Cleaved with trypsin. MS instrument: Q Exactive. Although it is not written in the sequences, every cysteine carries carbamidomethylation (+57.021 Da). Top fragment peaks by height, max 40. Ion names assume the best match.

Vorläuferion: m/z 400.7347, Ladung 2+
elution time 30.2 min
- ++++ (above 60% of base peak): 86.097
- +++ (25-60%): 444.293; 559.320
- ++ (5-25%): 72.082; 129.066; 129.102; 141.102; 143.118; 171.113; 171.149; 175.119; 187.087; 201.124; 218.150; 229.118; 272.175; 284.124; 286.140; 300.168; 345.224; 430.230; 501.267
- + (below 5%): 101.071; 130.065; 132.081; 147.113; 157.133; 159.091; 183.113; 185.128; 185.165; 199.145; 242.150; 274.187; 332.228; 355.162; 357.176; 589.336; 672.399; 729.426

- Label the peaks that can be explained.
  72.082 = Imm-V, 86.097 = Imm-L/I, 101.071 = a2, 129.066 = b2, 143.118 = internal GL-CO, 171.113 = internal GL, 175.119 = y1, 201.124 = internal LD-CO, 229.118 = internal LD, 242.150 = b3, 274.187 = y2, 286.140 = internal GLD, 345.224 = y3, 357.176 = b4, 444.293 = y4, 559.320 = y5, 672.399 = y6, 729.426 = y7

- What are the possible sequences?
  1. AGLDVAVR: 99%

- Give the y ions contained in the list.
  y1, y2, y3, y4, y5, y6 and y7.

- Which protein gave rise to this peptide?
  3-hydroxybutyryl-CoA dehydrogenase (Beta-hydroxybutyryl-CoA dehydrogenase) (BHBD) (FRAAL1983, Q0RPA0), residues 58 to 65.

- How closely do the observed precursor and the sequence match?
  The expected m/z is 400.7349, making the error -0.4 ppm.